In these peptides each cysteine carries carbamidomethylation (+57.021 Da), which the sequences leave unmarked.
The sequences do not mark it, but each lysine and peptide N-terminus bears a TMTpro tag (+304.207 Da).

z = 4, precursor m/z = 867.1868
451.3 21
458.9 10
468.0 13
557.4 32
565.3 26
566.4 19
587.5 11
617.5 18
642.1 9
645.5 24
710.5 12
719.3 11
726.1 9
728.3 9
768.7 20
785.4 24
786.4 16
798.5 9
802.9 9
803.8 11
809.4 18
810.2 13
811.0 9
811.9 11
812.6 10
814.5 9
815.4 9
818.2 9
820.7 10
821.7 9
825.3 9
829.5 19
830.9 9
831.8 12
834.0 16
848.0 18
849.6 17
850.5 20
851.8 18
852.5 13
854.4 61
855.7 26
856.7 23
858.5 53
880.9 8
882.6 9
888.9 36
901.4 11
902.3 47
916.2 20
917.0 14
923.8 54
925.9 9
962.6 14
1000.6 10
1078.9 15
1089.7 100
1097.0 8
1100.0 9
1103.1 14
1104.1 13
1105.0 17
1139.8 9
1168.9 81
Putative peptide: QLAFS[Phospho]TVGTPDYIAPEVFMQTGYNK [very weak]; or QLAFSTVGT[Phospho]PDYIAPEVFMQTGYNK [very weak]; or QLAFST[Phospho]VGTPDYIAPEVFMQTGYNK [very weak]; or QLAFSTVGTPDY[Phospho]IAPEVFMQTGYNK [very weak]
Precursor neutral mass: 3464.718 Da
Assigned peaks under the best match: y1 = 451.3, y2 = 565.3, b3 = 617.5, y3 = 728.3, y4 = 785.4, y4 iso1 = 786.4, y13 2+ = 901.4, y17 2+ = 1139.8

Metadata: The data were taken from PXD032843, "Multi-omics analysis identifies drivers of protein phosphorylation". Sample origin: Mus musculus. Recorded for this sample: strain: Collaborative Cross strains (mixed in multiplex); material: kidney; treatment: fasted 6 hours; extract: Fe-NTA phosphopeptide enrichment; multiplexed samples: male and female mice of 58 Collaborative Cross strains plus pooled reference. Cleavage enzyme: trypsin. Fragmentation type: CID. Fragment tolerance: 0.5 m/z.